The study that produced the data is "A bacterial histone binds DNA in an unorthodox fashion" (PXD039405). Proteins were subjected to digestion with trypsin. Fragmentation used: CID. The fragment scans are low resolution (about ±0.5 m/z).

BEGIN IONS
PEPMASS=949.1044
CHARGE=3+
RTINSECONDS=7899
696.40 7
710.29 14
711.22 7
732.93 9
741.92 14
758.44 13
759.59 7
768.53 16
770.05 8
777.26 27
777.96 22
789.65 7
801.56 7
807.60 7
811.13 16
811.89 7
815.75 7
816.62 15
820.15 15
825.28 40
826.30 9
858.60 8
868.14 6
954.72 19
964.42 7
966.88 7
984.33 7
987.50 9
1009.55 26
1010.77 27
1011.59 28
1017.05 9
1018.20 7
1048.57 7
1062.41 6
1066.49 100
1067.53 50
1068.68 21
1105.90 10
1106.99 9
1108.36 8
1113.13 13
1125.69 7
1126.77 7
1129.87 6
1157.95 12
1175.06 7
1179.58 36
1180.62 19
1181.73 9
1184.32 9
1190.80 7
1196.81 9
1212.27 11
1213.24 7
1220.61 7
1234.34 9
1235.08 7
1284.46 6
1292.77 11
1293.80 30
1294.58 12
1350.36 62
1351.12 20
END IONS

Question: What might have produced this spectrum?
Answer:
* M(ox)NGFSEEEERAADALIGAIDDDGYIK, probability 99%

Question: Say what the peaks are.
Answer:
- y6, 710.29
- y7, 825.28
- y9, 1009.55
- y10, 1066.49
- y11, 1179.58
- b13++, 741.92
- b14++, 777.26
- b18++, 954.72
- b23++, 1212.27
- b24++, 1293.80
- b25++, 1350.36
- b13-H2O++, 732.93
- y16++ or b7, 811.13
- y24++ or y12, 1292.77
- y6 M+1, 711.22
- y7 M+1, 826.30
- y10 M+1, 1067.53
- y11 M+1, 1180.62

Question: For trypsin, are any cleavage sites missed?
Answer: Missed sites: 1, after R10.